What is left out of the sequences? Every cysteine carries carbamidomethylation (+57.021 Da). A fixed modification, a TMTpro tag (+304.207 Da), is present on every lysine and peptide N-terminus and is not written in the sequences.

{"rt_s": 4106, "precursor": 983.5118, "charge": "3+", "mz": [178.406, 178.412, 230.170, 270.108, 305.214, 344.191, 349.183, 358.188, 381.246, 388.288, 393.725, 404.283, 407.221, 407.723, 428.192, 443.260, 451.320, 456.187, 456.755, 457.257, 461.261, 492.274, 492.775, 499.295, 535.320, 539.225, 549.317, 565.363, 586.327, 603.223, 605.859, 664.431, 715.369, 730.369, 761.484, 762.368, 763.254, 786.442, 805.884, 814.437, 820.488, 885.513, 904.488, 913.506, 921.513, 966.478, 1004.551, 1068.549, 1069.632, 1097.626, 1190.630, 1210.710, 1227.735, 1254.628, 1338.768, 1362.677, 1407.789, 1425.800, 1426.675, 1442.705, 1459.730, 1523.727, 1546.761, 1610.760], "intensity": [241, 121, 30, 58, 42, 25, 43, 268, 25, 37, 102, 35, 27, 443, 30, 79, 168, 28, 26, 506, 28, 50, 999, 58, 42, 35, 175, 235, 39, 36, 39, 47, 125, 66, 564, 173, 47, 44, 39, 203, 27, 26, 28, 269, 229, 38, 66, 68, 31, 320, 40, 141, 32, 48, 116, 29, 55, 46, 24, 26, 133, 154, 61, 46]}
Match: GHSEVVAILQSPGDWM[+15.9949]CPVNK (confidence 99%)
Modifications: oxidation on M16
Elemental formula: C117[13C]14H208N30[15N]4O38S2
Mass error: -1.5 ppm
Cleavages seen: 18 of 20
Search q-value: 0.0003
Neutral mass: 2947.514 Da
Residues the ladder does not order: G1-H2, G13-D14
Annotation: 270.108: int PGD, 305.214: whole tag, 349.183: b4-H2O++, 358.188: b4++, 381.246: y4++, 407.723: b5++, 451.320: y1, 456.187: int PGDW, 457.257: b6++, 461.261: y5++, 492.775: b7++, 499.295: b2, 549.317: b8++, 565.363: y2, 586.327: b3, 603.223: int PGDWM[+15.9949], 605.859: b9++, 664.431: y3, 715.369: b4, 730.369: y10-CH4SO++, 761.484: y4, 762.368: y10++, 763.254: int PGDWM[+15.9949]C, 786.442: a5, 805.884: y11++, 814.437: b5, 885.513: a6, 904.488: y5-NH3, 913.506: b6, 921.513: y5, 1004.551: y6-CH4SO, 1068.549: y6, 1069.632: a8, 1097.626: b8, 1190.630: y7-CH4SO, 1210.710: b9, 1254.628: y7, 1338.768: b10, 1362.677: y9-CH4SO, 1407.789: b11-H2O, 1425.800: b11, 1426.675: y9, 1459.730: y10-CH4SO, 1523.727: y10, 1546.761: y11-CH4SO, 1610.760: y11

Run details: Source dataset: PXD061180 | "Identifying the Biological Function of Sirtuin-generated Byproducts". Sample organism: Homo sapiens. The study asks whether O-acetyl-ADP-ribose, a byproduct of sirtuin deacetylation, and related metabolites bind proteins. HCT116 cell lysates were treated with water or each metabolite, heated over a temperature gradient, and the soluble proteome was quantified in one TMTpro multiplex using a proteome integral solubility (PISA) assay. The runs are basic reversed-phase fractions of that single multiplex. Conditions of this sample: strain: HCT116; material: cell lysate; extract: soluble fraction after 48-58 °C heat gradient; multiplexed treatments: water control, O-acetyl-ADP-ribose, ADP-ribose, nicotinamide, NAD, AMP (1 mM each). The protease here was trypsin. Spectra were acquired by HCD fragmentation; the instrument was Orbitrap Fusion Lumos.